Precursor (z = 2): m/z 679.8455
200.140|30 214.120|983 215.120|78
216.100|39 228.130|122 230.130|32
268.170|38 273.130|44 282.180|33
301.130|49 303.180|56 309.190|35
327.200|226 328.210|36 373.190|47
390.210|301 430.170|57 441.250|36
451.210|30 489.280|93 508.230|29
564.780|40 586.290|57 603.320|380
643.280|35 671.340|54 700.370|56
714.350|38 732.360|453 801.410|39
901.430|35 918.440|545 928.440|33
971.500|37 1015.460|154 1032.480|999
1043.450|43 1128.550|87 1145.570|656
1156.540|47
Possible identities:
  NVINWENVSQR - secure, 99%
Modified residues: none; Precursor neutral mass: 1357.676 Da
Annotation: 214.120 -> b2; 216.100 -> int SQ; 301.130 -> int NW; 303.180 -> y2; 309.190 -> b3-H2O; 327.200 -> b3; 373.190 -> y3-NH3; 390.210 -> y3; 430.170 -> int NWE; 441.250 -> b4; 451.210 -> y7-NH3^2; 489.280 -> y4; 508.230 -> y8-NH3^2; 564.780 -> y9-NH3^2; 586.290 -> y5-NH3; 603.320 -> y5; 671.340 -> prec-NH3^2; 714.350 -> y6-H2O; 732.360 -> y6; 901.430 -> y7-NH3; 918.440 -> y7; 1015.460 -> y8-NH3; 1032.480 -> y8; 1128.550 -> y9-NH3; 1145.570 -> y9

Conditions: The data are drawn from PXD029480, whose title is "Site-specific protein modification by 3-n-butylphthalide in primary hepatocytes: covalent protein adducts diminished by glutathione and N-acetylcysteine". The sample originates from Rattus norvegicus. The study compares the hepatotoxicity of 3-n-butylphthalide and its major metabolites in primary human and rat hepatocytes, and maps covalent protein adducts formed by the reactive metabolite 3-OH-NBP. It also tests whether glutathione or N-acetylcysteine reduces these adducts. The single deposited run appears to be a control sample from rat hepatocytes. Protease for the digest: trypsin. The mass spectrometer used for acquisition was Q Exactive HF-X.